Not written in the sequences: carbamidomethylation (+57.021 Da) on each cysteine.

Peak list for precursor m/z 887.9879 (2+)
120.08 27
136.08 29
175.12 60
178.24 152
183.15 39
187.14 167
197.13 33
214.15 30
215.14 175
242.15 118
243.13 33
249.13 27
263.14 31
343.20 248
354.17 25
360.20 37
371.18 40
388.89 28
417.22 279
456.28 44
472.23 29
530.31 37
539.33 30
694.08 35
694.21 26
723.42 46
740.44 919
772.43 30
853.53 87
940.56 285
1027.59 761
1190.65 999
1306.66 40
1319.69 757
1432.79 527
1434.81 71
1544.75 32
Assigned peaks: y1 (175.12); y3 (360.20); y4 (417.22); y5 (530.31); y7 (740.44); y8 (853.53); y9 (940.56); y10 (1027.59); y11 (1190.65); y12 (1319.69); y13 (1432.79); b2 (215.14); b3 (343.20); b4 (456.28); y7-NH3 (723.42); b2-H2O (197.13); a2 (187.14); int(LQ-CO) (214.15); int(LQ) (242.15); int(LE) (243.13); immonium Y (136.08)
Likeliest peptide: TLQLEYSSLPLIGGQR
Estimated confidence: 99%
Mods: none
Backbone bonds with an ion: 12 of 15
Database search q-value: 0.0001
Protein match: ubiquitinyl hydrolase 1 (LOC113503194, A0A7E5WL47)
Species: Trichoplusia ni
Precursor neutral mass: 1773.961 Da
Order taken from the database: T1-L2, P10-L11, G14-Q15

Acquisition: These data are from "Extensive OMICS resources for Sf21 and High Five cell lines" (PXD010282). The study covers Spodoptera frugiperda and Trichoplusia ni. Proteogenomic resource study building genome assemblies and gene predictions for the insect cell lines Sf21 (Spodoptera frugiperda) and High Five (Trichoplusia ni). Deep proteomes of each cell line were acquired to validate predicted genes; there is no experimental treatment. The sample: strain: High Five; material: cells; extract: tryptic peptides, high pH reversed-phase prefractionated; method: MaxQuant Andromeda peak list, HCD FTMS. Proteolytic enzyme: trypsin. Fragment m/z values are singly charged equivalents where a charge could be assigned, and as recorded otherwise.